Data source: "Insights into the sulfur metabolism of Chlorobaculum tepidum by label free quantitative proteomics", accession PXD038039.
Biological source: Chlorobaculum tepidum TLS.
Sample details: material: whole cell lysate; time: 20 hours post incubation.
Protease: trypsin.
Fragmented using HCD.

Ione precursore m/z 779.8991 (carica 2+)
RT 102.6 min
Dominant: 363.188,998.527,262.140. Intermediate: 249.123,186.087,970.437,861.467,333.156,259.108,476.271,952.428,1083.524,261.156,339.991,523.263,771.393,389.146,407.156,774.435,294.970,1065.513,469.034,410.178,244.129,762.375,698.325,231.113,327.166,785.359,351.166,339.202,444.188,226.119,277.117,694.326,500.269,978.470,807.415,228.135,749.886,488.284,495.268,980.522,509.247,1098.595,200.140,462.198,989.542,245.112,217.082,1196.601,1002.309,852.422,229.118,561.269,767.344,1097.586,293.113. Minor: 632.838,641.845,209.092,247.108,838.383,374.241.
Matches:
#1 EFGQVHSANIITDK	99%
Modified residues: none; Molecular formula: C68H107N19O23; Calculated monoisotopic mass: 1557.7787 Da; Mass error: +3.2 ppm; Intensity explained: 64%; Bonds covered: 9 of 13; Source protein: RNA-binding protein (CT0132, Q8KG36); Position in protein: 23-36; Protein's organism: Chlorobaculum tepidum; Neutral mass: 1557.784 Da; Specificity: one end was not made by the enzyme
Marked peaks: 186.09 [int(GQ)]; 200.14 [int(QV-CO)]; 217.08 [int(TD)]; 228.14 [int(QV)]; 244.13 [y2-H2O]; 245.11 [y2-NH3]; 249.12 [a2]; 259.11 [b2-H2O]; 262.14 [y2]; 277.12 [b2]; 333.16 [int(FGQ)]; 363.19 [y3]; 410.18 [int(HSAN)]; 444.19 [b4-H2O]; 462.20 [b4]; 476.27 [y4]; 561.27 [b5]; 632.84 [y12-H2O²⁺]; 641.85 [y12²⁺]; 698.33 [b6]; 767.34 [b7-H2O]; 774.44 [y7]; 785.36 [b7]; 838.38 [b8-H2O]; 861.47 [y8]; 952.43 [b9-H2O]; 970.44 [b9]; 980.52 [y9-H2O]; 998.53 [y9]; 1065.51 [b10-H2O]; 1083.52 [b10]; 1097.59 [y10]; 1098.60 [y10+i]; 1196.60 [b11]